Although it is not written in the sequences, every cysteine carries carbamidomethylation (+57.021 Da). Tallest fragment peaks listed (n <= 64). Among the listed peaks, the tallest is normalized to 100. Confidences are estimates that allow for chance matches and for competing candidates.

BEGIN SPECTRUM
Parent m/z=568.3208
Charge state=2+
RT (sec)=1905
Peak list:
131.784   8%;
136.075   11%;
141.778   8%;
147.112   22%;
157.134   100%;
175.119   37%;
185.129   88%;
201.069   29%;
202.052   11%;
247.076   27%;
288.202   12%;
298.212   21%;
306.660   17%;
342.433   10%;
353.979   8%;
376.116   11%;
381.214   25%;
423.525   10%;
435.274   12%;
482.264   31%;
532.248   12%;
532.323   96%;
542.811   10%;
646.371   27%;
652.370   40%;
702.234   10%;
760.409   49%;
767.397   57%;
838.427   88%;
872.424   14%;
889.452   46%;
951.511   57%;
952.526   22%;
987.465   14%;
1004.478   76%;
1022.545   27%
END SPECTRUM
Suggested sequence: LALADGITYAK
Confidence: secure, 99%
Not ruled out: nothing close
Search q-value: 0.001
Neutral mass: 1134.627 Da
Fragment ions:
- 147.11: y1
- 381.21: y3
- 482.26: y4
- 652.37: y6
- 767.40: y7
- 838.43: y8
- 951.51: y9
- 1022.55: y10
- 185.13: b2
- 298.21: b3
- 157.13: a2
- 136.08: immonium Y

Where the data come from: Proteolytic enzyme: trypsin. Instrument = Q Exactive HF; fragmentation = HCD.